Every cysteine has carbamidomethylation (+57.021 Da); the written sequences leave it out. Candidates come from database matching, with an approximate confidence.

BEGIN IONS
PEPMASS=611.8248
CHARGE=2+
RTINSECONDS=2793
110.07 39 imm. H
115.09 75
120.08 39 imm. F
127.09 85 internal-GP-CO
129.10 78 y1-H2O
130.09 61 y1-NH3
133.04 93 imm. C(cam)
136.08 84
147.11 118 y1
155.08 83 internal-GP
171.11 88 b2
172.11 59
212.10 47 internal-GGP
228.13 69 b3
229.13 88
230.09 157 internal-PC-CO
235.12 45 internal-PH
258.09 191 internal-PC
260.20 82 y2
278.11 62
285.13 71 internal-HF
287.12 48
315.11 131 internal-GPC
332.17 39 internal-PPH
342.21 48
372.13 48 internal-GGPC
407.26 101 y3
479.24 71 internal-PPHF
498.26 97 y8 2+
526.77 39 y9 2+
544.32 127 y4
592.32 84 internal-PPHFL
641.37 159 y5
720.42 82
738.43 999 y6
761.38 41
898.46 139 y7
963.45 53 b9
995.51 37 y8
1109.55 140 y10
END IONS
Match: LGGPCPPHFLK
Confidence: very high
Modifications: only the fixed ones; Theoretical neutral mass: 1221.6328 Da; Precursor error: +1.8 ppm; Share of listed intensity explained: 86%; Precursor neutral mass: 1221.635 Da; Order not fixed by the main ion series: none

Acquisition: The sample material stems from Homo sapiens. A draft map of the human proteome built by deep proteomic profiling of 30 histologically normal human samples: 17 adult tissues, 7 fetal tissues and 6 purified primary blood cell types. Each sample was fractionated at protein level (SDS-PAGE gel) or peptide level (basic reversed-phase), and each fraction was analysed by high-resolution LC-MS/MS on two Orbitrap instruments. Experimental condition: clinical group: histologically normal; time: adult; material: heart; extract: SDS-PAGE gel protein fractionation; method: gel fractionation, LTQ Orbitrap Elite; fraction: 03. Peptides were generated by digestion with trypsin. MS2 fragmentation method: HCD.